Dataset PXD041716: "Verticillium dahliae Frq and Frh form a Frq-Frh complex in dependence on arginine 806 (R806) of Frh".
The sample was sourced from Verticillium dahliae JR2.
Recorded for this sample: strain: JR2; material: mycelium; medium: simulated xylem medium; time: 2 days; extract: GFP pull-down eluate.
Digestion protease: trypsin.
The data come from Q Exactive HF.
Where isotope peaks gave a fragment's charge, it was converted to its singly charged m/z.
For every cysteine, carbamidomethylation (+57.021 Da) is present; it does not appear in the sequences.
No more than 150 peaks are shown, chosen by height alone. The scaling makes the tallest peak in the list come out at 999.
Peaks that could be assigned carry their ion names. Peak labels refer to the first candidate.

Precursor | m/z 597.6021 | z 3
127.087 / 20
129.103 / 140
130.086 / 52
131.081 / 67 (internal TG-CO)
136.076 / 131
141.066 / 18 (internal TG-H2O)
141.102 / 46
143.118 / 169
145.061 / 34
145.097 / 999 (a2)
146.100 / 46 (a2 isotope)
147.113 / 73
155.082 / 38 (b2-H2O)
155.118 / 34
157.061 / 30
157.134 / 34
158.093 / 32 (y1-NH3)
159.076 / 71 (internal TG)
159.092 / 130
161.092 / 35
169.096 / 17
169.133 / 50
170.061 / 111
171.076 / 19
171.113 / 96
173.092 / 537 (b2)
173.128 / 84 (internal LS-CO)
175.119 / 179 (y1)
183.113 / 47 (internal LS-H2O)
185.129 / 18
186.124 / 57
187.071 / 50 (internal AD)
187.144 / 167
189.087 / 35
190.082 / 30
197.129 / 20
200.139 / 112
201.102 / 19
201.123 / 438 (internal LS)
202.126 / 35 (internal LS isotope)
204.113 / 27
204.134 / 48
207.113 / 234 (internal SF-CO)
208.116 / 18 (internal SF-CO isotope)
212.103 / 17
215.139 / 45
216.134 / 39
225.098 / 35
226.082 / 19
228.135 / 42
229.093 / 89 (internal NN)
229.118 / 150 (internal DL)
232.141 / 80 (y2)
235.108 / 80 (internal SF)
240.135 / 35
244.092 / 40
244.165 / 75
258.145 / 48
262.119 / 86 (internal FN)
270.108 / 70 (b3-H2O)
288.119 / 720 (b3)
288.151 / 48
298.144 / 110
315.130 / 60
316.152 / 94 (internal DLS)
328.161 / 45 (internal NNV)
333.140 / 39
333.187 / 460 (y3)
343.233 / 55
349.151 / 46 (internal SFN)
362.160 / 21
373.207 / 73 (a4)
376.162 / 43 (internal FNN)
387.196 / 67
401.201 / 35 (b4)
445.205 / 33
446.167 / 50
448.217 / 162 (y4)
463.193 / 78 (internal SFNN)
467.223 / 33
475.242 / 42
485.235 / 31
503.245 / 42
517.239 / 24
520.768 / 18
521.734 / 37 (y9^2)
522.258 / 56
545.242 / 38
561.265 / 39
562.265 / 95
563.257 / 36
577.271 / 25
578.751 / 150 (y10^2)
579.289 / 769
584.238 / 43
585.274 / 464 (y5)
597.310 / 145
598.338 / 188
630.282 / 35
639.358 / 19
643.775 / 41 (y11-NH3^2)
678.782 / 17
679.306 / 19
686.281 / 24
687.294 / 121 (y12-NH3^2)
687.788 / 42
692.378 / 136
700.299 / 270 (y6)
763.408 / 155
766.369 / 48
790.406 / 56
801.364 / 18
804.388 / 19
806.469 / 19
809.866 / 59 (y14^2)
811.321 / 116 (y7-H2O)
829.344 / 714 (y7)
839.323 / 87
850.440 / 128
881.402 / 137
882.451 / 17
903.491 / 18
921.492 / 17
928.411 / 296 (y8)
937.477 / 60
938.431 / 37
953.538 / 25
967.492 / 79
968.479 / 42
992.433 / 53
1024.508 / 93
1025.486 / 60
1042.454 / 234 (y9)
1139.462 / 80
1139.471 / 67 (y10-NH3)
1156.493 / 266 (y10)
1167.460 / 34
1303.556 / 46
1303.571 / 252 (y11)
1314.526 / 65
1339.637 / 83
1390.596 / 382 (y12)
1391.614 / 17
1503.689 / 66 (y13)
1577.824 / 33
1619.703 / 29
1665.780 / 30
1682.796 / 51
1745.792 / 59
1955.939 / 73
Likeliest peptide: TADLSFNNVEDHDTGR (confidence 0.99)
Mods: none
Chemical formula: C73H111N23O30
Calculated monoisotopic mass: 1789.7867 Da
Intensity explained: 58%
Backbone bonds with an ion: 14 of 15
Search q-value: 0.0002
Neutral mass: 1789.784 Da
Termini: one end was not made by the enzyme
Residues whose order the peaks leave open: T1-A2